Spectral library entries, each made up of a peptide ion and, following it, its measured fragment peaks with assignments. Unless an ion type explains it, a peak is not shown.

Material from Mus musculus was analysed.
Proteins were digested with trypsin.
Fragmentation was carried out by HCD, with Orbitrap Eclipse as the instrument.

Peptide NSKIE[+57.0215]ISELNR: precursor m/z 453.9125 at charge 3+
102.055 64 imm(E)
175.119 303 y1
189.086 87 internal SE-CO
216.134 54 internal SK
217.082 78 internal SE
272.135 117 y2-NH3
289.161 110 y2
300.659 61 y5-H2O^2
313.151 91 b3-NH3
385.219 65 y3-NH3
402.247 442 y3
443.259 52 b4
447.906 111 precursor-H2O^3
513.278 95 y4-H2O
531.289 362 y4
600.316 126 y5-H2O
612.297 72 b5-NH3
618.321 999 y5
623.347 59 y10^2
629.327 241 b5
731.405 162 y6
917.460 105 y7
1030.556 52 y8
How sure: 0.90

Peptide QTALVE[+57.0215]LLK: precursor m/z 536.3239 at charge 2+
84.045 155 imm(Q-NH3)
84.082 125 imm(K-NH3)
86.097 999 imm(L/I)
101.072 157 a1
129.104 270 y1-H2O
130.088 189 y1-NH3
147.115 401 y1
202.122 107 a2
212.106 201 b2-H2O
213.090 77 b2-NH3
230.117 133 b2
260.201 293 y2
283.145 114 b3-H2O
373.287 173 y3
396.232 91 b4-H2O
397.217 190 b4-NH3
399.230 199 internal LVE[+57.0215]
495.301 129 b5-H2O
512.313 59 internal LVE[+57.0215]L
513.317 66 b5
559.354 399 y4
658.424 568 y5
681.366 140 b6-H2O
771.508 146 y6
794.455 121 b7-H2O
842.550 192 y7
How sure: 0.90

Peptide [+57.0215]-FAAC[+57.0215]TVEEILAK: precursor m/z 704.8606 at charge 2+
120.080 100 imm(F)
129.102 77 y1-H2O
130.086 29 y1-NH3
133.043 33 imm(C(cam))
147.112 53 y1
177.102 999 a1
200.139 98 y2-H2O
201.123 29 y2-NH3
218.149 78 y2
232.073 23 internal AC[+57.0215]
248.139 847 a2
276.134 444 b2
331.234 102 y3
347.171 161 b3
372.176 29 internal EEI
444.317 80 y4
459.207 30 internal TVEE
573.361 69 y5
590.240 25 b5-H2O
685.380 24 y6-NH3
702.403 118 y6
801.473 115 y7
902.516 145 y8
1062.548 199 y9
1133.584 413 y10
1204.623 113 y11
How sure: 0.85

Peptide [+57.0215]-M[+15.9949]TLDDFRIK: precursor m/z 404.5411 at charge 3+
86.096 422 imm(L/I)
120.080 283 imm(F)
129.101 276 y1-H2O
130.086 184 y1-NH3
147.112 212 y1
187.143 286 internal TL-CO
197.127 501 internal TL-H2O
201.122 61 internal LD-CO
215.138 61 internal TL
229.117 51 internal LD
260.195 54 y2
282.186 999 y4^2
304.175 149 internal FR
339.699 264 y5^2
388.206 49 y6-H2O^2
397.212 455 y6^2
399.271 67 y3-NH3
416.297 189 y3
417.259 59 internal FRI
453.754 297 y7^2
504.277 73 y8^2
534.228 119 internal DDFR
546.338 64 y4-NH3
563.364 523 y4
678.389 343 y5
775.406 104 y6-H2O
776.388 71 y6-NH3
793.416 648 y6
906.498 64 y7
How sure: 0.90